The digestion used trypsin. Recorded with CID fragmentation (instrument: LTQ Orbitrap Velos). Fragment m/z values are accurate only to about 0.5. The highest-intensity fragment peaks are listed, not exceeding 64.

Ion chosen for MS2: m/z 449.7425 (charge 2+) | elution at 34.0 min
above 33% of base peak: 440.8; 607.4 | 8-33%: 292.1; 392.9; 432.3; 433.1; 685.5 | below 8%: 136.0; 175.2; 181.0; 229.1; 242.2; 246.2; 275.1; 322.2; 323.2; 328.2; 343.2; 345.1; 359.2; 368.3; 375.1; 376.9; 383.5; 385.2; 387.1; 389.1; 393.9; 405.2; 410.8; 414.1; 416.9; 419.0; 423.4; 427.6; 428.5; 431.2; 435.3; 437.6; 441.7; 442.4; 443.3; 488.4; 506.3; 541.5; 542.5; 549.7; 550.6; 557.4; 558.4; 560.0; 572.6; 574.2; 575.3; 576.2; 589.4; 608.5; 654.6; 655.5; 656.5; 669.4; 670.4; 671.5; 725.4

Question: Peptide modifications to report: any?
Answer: No, none.

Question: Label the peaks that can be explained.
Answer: 607.4 [y5] | 292.1 [b2 +YQ] | 229.1 [y2-NH3] | 589.4 [y5-H2O] | 275.1 [b2-NH3] | 392.9 [b3 or y3] | 440.8 [precursor-H2O^2] | 608.5 [y5 isotope]

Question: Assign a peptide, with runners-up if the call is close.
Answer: YQTIFAR (0.99)

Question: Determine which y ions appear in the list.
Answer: y5.

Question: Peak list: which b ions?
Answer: b2.